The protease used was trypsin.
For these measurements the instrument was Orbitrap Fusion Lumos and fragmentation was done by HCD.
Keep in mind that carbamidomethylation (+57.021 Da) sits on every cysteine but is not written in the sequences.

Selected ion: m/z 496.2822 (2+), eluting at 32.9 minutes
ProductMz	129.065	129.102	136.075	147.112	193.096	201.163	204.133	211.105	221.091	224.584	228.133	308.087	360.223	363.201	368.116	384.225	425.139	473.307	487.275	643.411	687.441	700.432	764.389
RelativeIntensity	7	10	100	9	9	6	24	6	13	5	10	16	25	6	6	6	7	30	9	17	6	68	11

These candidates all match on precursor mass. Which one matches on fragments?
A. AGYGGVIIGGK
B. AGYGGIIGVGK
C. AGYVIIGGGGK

Option B. Matches among the b and y ions: 5 for A, 7 for B and 4 for C.

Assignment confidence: secure, 99%
Peak annotations: 129.065 b2; 129.102 y1-H2O; 136.075 immonium Y; 147.112 y1; 193.096 GY-CO internal; 204.133 y2; 221.091 GY internal; 228.133 GGI internal; 360.223 y4; 473.307 y5; 487.275 precursor-H2O++; 643.411 y7; 700.432 y8